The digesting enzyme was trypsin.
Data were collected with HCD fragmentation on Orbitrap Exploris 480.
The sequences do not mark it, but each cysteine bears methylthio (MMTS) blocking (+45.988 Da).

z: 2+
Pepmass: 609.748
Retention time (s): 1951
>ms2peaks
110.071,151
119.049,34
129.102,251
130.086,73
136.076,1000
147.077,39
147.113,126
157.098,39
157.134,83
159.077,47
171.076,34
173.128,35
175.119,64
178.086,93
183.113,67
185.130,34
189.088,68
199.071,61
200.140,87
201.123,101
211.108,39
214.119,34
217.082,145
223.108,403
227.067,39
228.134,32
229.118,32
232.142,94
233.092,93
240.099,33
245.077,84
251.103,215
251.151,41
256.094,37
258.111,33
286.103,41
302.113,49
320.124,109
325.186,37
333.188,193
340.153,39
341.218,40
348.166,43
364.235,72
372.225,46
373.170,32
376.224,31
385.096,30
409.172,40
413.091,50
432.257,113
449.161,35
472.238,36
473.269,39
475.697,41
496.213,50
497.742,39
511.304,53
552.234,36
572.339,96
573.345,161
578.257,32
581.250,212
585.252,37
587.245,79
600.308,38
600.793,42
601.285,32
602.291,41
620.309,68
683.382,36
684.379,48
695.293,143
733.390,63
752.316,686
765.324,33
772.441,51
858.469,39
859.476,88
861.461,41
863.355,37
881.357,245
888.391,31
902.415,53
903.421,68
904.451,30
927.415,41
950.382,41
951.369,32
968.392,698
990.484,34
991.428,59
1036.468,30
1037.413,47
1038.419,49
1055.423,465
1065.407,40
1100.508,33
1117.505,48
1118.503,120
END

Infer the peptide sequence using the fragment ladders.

The precursor has m/z 609.748 and charge 2+, which gives a neutral mass of 1217.481 Da.

Start at 19.018 (water plus a proton) and follow the y series from the C-terminus:
y1 175.119: +156.101 = R
y2 232.142: +57.023 = G
y3 333.188: +101.046 = T
y4 432.257: +99.069 = V
y5 581.250: +148.993 = C(+45.99)
y6 695.293: +114.043 = N
y7 752.316: +57.023 = G
y8 881.357: +129.041 = E
y9 968.392: +87.035 = S
y10 1055.423: +87.031 = S
Interval from the last y ion to the full peptide (MH+): 163.07 = Y

YSSEGNCVTGR matches; calculated mass 1217.481 Da.

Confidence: secure
What each peak is:
Imm-Y: 136.076
internal TG: 159.077
internal VT-CO: 173.128
y1+: 175.119
internal VT-H2O: 183.113
internal SE-CO: 189.088
internal SE-H2O: 199.071
internal VT: 201.123
internal SE: 217.082
a2+: 223.108
y2+: 232.142
b2-H2O+: 233.092
b2+: 251.103
b3-H2O+: 320.124
y3+: 333.188
y4+: 432.257
b4-H2O+: 449.161
y9-H2O++: 475.697
y5+: 581.250
y6+: 695.293
y7+: 752.316
y8-H2O+: 863.355
y8+: 881.357
y9-H2O+: 950.382
y9-NH3+: 951.369
y9+: 968.392
y10-H2O+: 1037.413
y10-H2O+ iso1: 1038.419
y10+: 1055.423